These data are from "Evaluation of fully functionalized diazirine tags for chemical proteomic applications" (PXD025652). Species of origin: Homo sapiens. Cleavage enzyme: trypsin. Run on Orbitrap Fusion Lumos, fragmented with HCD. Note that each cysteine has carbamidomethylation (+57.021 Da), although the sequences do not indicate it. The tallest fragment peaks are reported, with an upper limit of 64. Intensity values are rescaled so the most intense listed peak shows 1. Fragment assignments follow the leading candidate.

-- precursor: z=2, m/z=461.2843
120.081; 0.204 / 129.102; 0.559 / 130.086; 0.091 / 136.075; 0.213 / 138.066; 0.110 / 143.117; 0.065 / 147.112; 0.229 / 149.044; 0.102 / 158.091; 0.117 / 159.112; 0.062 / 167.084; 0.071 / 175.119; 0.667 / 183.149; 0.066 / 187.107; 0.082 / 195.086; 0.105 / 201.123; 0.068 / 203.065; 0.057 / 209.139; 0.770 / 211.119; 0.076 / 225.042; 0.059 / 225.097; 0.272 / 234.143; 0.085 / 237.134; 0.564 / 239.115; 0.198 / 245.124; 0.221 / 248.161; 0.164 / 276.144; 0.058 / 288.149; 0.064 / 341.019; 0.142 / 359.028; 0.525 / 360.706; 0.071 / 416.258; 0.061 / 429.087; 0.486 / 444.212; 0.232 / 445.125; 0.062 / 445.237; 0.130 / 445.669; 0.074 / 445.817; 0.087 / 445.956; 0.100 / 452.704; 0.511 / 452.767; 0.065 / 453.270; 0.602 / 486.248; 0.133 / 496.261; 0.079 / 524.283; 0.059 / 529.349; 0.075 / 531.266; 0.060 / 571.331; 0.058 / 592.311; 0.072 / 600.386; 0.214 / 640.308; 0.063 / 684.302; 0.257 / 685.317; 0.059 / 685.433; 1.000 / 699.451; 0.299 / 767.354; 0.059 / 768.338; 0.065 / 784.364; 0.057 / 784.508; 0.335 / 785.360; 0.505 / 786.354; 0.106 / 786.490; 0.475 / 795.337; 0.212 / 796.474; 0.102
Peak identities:
175.119 → y1 +R
416.258 → y3 +LQ
529.349 → y4 +I
685.433 → y6 +GV
784.508 → y7 +V
237.134 → b2 +HV
158.091 → y1-NH3
276.144 → b3-H2O
209.139 → a2
452.767 → parent-NH3^2
Possible sequences:
- HVGVILQR | secure
Monoisotopic mass: 920.5556 Da
Precursor mass error: -1.7 ppm
Matched intensity: 29%
Order not shown by the fragments: G3-V4, L6-Q7